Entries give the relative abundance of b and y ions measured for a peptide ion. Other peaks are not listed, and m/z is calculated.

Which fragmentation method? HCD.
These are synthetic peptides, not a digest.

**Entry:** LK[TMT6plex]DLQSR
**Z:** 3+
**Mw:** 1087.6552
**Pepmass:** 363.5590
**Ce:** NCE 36
175.119:100 (y1+)
390.210:66 (y3+)
586.376:58 (b3+)
618.321:37 (y5+)
503.294:35 (y4+)
262.151:28 (y2+)
488.293:21 (y6++)
471.349:14 (b2+)
293.692:4 (b3++)

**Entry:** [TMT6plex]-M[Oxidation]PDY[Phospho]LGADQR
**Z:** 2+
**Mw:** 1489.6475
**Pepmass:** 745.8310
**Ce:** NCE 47
303.178:100 (y2+)
175.119:23 (y1+)
377.206:5 (b1+)
546.263:3 (y5+)
902.377:3 (y7+)
418.204:2 (y3+)
489.242:2 (y4+)
589.285:2 (b3+)
659.347:2 (y6+)
1114.456:1 (y9+)

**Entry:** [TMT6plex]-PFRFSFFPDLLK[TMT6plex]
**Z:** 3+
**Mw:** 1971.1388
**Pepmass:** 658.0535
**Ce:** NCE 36
685.858:100 (b9++)
814.524:77 (y5+)
602.444:67 (y3+)
376.276:59 (y1+)
489.360:45 (y2+)
579.819:35 (b7++)
717.471:32 (y4+)
506.284:21 (b6++)
1158.630:21 (b7+)
1011.561:17 (b6+)
407.765:16 (y5++)
742.400:15 (b10++)
1370.709:14 (b9+)
864.493:11 (b5+)
432.750:9 (b5++)
315.700:8 (b3++)
798.942:8 (b11++)
961.592:8 (y6+)
628.345:6 (b8++)
474.291:3 (b2+)
481.300:3 (y6++)
630.393:3 (b3+)
1483.794:3 (b10+)
389.234:2 (b4++)
823.469:2 (y11++)
1108.660:2 (y7+)
1342.761:2 (y9+)
1596.878:2 (b11+)
749.935:1 (y10++)
777.461:1 (b4+)

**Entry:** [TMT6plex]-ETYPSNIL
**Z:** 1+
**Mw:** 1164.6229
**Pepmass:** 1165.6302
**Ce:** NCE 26
623.324:100 (b3+)
1034.536:73 (b7+)
921.452:40 (b6+)
543.314:21 (y5+)
460.260:20 (b2+)
807.409:13 (b5+)
359.213:11 (b1+)
706.377:7 (y6+)
720.377:6 (b4+)

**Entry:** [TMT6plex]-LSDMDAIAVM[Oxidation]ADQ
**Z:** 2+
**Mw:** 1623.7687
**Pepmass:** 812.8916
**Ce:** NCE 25
975.502:100 (b7+)
1046.539:92 (b8+)
1145.607:85 (b9+)
480.176:59 (y4+)
862.418:42 (b6+)
147.076:34 (y1+)
262.103:32 (y2+)
1292.643:25 (b10+)
333.140:22 (y3+)
579.244:17 (y5+)
650.281:17 (y6+)
791.381:15 (b5+)
1363.680:13 (b11+)
1478.707:9 (b12+)
545.313:8 (b3+)
763.365:4 (y7+)
676.354:3 (b4+)